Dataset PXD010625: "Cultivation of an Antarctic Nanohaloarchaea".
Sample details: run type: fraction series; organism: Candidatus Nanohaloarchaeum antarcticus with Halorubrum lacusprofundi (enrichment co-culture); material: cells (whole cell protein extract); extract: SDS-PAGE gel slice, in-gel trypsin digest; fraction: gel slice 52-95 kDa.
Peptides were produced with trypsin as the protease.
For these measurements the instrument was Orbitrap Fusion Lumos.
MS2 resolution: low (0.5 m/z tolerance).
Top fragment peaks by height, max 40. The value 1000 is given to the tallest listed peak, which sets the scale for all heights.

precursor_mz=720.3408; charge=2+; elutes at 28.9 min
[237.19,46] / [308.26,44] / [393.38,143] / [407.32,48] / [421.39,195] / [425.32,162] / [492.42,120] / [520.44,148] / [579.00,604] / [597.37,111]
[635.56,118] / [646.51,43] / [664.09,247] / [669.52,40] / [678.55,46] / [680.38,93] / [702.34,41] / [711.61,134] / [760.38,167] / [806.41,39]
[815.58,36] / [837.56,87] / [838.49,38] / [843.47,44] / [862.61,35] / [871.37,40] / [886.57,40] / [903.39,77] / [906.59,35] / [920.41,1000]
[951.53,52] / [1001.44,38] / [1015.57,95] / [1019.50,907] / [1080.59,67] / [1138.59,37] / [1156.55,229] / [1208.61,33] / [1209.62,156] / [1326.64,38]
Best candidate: IGLHVC[Carbamidomethyl]YGDYSR (99%)
PTMs: carbamidomethylation on C6
Mass error: +0.5 ppm
Explained intensity: 84%
Bonds covered: 8 of 11
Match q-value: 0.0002
Peak assignments:
393.38	a4
407.32	y3-H2O
421.39	b4
425.32	y3
492.42	a5
520.44	b5
579.00	y9^2
597.37	y5
635.56	y10^2
664.09	y11^2
680.38	b6
711.61	parent-H2O^2
760.38	y6
815.58	a7
843.47	b7
903.39	y7-NH3
920.41	y7
1001.44	y8-H2O
1015.57	b9
1019.50	y8
1138.59	y9-H2O
1156.55	y9
1326.64	y11